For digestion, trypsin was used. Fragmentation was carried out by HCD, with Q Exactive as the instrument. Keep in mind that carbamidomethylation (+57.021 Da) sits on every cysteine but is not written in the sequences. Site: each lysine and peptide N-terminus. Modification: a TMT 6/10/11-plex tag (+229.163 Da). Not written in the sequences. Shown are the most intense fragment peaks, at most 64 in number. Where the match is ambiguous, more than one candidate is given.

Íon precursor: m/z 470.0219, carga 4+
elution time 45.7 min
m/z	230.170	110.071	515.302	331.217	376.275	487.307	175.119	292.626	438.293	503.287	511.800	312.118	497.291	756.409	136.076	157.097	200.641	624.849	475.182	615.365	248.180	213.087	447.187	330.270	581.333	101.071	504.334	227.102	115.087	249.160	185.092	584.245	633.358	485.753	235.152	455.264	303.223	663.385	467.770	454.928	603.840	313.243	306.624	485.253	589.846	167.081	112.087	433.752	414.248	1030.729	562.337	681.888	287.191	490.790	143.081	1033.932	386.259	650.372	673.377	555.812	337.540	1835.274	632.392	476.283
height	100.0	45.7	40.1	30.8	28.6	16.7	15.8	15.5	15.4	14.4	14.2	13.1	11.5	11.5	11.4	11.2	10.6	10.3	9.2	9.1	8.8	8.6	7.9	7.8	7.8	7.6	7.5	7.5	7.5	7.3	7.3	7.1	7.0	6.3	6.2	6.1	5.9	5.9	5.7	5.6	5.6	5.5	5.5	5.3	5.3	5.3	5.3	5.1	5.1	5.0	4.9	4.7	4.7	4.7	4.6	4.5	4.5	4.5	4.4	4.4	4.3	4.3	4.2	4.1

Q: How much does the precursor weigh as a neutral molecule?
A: 1876.058 Da, from (m/z − 1.00728) × 4.

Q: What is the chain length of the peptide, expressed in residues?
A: Residues: 17.

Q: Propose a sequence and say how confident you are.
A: TPSPSGVAAGRPRPAAR (99%)

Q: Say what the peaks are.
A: {"230.170": "whole tag", "515.302": "b3", "331.217": "b1", "487.307": "a3", "175.119": "y1", "503.287": "y10-NH3++", "511.800": "y10++", "497.291": "b3-H2O", "756.409": "b6", "624.849": "y13-NH3++", "581.333": "y12-NH3++", "633.358": "y13++", "455.264": "y14+++ 13C", "303.223": "a1", "467.770": "y9-NH3++", "454.928": "y14+++", "589.846": "y12++", "112.087": "R-NH3 immonium", "414.248": "y4", "681.888": "y14++", "650.372": "y6-NH3", "673.377": "y14-NH3++", "476.283": "y9++"}